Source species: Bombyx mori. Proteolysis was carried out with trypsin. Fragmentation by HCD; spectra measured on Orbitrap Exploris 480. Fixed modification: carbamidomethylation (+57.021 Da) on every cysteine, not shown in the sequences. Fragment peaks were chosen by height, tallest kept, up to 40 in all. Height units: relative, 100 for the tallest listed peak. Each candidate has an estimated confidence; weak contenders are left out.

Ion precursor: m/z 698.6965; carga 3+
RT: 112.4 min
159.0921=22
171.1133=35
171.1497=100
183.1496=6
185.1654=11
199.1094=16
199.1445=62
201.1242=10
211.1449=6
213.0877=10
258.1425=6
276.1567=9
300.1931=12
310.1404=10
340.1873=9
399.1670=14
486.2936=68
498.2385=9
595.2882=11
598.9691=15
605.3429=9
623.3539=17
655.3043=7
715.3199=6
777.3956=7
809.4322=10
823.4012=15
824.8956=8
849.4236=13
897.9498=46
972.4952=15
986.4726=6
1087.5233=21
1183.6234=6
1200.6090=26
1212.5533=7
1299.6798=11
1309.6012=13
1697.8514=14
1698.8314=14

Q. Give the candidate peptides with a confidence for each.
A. VVTPPDWVLDYWHPLEK
Estimated probability: 0.99

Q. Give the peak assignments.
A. 276.1567 y2 | 486.2936 y4 | 623.3539 y5 | 809.4322 y6 | 972.4952 y7 | 1087.5233 y8 | 1200.6090 y9 | 1299.6798 y10 | 1697.8514 y13 | 849.4236 y13²⁺ | 897.9498 y14²⁺ | 598.9691 y14³⁺ | 199.1445 b2 | 300.1931 b3 | 258.1425 y2-H2O | 605.3429 y5-H2O | 777.3956 b7-H2O | 171.1497 a2 | 171.1133 internal TP-CO | 183.1496 internal PL-CO | 199.1094 internal TP | 201.1242 internal VT | 211.1449 internal PL | 213.0877 internal PD | 310.1404 internal PPD | 340.1873 internal PLE | 399.1670 internal PDW | 498.2385 internal PDWV | 595.2882 internal PPDWV | 159.0921 Imm-W